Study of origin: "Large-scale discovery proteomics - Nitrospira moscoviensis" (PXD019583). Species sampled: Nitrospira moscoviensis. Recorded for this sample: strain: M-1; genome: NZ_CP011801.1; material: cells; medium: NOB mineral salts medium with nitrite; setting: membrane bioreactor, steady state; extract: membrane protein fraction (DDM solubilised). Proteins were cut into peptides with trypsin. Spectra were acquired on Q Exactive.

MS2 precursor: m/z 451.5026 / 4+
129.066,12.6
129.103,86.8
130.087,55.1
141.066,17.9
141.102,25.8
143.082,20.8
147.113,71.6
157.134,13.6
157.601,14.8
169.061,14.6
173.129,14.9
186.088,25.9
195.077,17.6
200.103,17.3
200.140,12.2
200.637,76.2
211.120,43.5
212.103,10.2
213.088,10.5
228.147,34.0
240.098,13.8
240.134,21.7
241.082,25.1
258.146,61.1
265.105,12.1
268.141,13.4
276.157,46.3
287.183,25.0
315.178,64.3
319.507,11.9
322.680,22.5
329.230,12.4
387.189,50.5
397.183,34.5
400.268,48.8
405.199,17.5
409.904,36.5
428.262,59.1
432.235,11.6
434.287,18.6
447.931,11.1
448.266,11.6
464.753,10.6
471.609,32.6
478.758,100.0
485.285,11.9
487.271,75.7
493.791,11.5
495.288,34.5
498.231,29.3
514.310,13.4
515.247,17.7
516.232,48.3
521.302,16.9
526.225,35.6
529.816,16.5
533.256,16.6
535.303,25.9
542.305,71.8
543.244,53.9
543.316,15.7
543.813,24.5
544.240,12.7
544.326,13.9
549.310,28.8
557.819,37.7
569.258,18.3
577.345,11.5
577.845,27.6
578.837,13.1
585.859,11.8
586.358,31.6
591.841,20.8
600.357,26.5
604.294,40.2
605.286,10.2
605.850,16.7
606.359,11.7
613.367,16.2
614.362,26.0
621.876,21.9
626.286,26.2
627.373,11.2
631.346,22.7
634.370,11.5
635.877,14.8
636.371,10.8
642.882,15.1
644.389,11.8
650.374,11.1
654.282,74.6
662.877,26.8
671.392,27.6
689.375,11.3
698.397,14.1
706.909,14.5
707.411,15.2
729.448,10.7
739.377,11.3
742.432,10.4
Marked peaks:
147.11 y1
276.16 y2
405.20 y3
533.26 y4
604.29 y5
493.79 y8++
557.82 y9++
631.35 y10++
228.15 b2
315.18 b3
428.26 b4
542.31 b5
689.38 b6
487.27 b8++
543.81 b9++
600.36 b10++
635.88 b11++
129.10 y1-H2O
130.09 y1-NH3
258.15 y2-H2O
387.19 y3-H2O
515.25 y4-H2O
516.23 y4-NH3
549.31 y9-NH3++
211.12 b2-NH3
478.76 b8-NH3++
535.30 b9-NH3++
591.84 b10-NH3++
287.18 a3
400.27 a4
514.31 a5
200.10 int. AQ
432.24 int. FQR
Best candidate: ARSLNFQRLLAQEEK, 0.99
Modified residues: none | Intensity explained: 49% | Bond coverage: 13 of 14 | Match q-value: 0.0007 | Source protein: LysM domain-containing protein (NITMOv2_2298, A0A0K2GCW8) | Neutral mass: 1801.981 Da | Order taken from the database: A1-R2